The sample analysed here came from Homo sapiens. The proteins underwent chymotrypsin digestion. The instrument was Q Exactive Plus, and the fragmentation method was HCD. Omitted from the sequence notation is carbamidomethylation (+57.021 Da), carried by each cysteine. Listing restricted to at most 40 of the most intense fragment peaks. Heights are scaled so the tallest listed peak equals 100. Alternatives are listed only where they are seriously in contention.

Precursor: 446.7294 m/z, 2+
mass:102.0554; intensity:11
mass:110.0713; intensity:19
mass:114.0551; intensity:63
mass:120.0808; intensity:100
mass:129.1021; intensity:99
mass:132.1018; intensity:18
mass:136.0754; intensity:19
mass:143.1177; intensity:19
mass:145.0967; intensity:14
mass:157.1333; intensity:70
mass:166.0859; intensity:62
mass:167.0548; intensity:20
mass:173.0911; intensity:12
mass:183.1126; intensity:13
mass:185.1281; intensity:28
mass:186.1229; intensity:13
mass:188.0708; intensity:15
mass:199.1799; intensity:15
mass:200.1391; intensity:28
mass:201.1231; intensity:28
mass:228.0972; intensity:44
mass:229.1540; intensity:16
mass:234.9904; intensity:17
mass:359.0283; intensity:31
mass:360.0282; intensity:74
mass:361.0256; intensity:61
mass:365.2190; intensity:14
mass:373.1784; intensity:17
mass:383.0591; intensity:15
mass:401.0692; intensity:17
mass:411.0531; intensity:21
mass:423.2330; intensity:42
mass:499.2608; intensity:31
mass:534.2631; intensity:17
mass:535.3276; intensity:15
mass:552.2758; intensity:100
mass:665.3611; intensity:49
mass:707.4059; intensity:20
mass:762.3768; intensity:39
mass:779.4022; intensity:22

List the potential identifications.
{"[Acetyl]-ANLERTF": "99%"}

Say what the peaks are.
E immonium 102.0554
b1 114.0551
F immonium 120.0808
y1 166.0859
b2 228.0972
y3 423.2330
y4-H2O 534.2631
y4 552.2758
y5 665.3611
y6-NH3 762.3768
y6 779.4022

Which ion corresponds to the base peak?
m/z 120.0808 is identified as F immonium, representing the immonium ion of phenylalanine.